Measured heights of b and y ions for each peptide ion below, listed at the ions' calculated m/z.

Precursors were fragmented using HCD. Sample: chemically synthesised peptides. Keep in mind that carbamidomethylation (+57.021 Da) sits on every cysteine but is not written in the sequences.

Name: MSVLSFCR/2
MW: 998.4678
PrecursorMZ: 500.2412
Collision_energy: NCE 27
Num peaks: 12
175.119 4 y1
219.080 36 b2
318.148 26 b3
335.150 4 y2
341.671 3 y5++
391.205 4 y6++
431.232 3 b4
482.218 19 y3
569.250 100 y4
682.334 92 y5
781.403 41 y6
868.435 43 y7

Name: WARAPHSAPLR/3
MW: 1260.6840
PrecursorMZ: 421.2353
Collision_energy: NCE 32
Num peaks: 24
175.119 43 y1
193.132 5 y3++
243.135 4 b4++
258.124 1 b2
288.203 6 y2
291.661 7 b5++
340.696 4 y6++
360.190 31 b6++
385.256 48 y3
389.222 5 y7++
403.706 18 b7++
414.225 8 b3
456.293 32 y4
485.262 23 b4
487.751 3 b9++
502.791 7 y9++
538.310 42 y10++
543.325 100 y5
582.315 6 b5
680.384 8 y6
719.374 4 b6
777.437 4 y7
848.474 2 y8
877.443 2 b8

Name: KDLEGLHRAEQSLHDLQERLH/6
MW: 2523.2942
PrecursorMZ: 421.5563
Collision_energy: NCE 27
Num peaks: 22
156.077 100 y1
244.129 21 b2
341.685 14 y5++
349.849 43 y8+++
357.213 43 b3
397.214 14 b7++
398.227 43 y6++
416.555 14 y10+++
455.569 7 b12+++
455.741 86 y7++
459.241 7 y11+++
486.256 14 b4
524.270 57 y8++
543.277 57 b5
554.305 29 y4
577.968 21 y14+++
623.654 43 y15+++
624.328 29 y10++
639.333 7 b11++
682.363 36 y5
682.849 7 b12++
795.447 14 y6

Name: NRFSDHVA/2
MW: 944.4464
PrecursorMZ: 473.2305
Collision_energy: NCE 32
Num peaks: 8
189.123 8 y2
271.151 2 b2
326.182 2 y3
379.172 69 b6++
428.707 7 b7++
505.252 2 b4
620.279 100 b5
757.338 53 b6

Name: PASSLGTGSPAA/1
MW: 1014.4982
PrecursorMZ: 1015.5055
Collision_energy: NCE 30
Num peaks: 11
169.097 21 b2
256.129 41 b3
258.145 100 y3
343.161 22 b4
456.245 36 b5
503.246 22 y6
560.267 25 y7
614.314 25 b7
671.336 17 b8
673.352 21 y8
758.368 59 b9

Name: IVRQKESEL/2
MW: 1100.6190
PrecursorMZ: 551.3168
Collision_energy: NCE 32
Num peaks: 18
132.102 14 y1
213.160 18 b2
261.145 7 y2
313.211 4 b5++
348.177 5 y3
377.732 25 b6++
421.248 34 b7++
445.241 5 y7++
485.769 82 b8++
494.775 100 y8++
497.319 12 b4
605.314 5 y5
625.414 49 b5
754.457 62 b6
841.489 21 b7
889.474 25 y7
970.532 24 b8
988.542 19 y8

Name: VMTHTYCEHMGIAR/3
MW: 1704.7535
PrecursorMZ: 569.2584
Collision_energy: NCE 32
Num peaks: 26
175.119 23 y1
231.116 34 b2
246.156 15 y2
332.164 7 b3
342.684 29 y6++
359.240 6 y3
407.205 3 y7++
416.262 89 y4
469.223 5 b4
487.221 28 y8++
547.302 92 y5
568.752 42 y9++
570.270 5 b5
580.237 17 b9++
619.276 100 y10++
674.268 6 b11++
684.361 40 y6
687.806 62 y11++
738.330 80 y12++
803.850 22 y13++
813.404 17 y7
893.364 4 b7
973.434 32 y8
1022.407 17 b8
1136.498 39 y9
1237.545 41 y10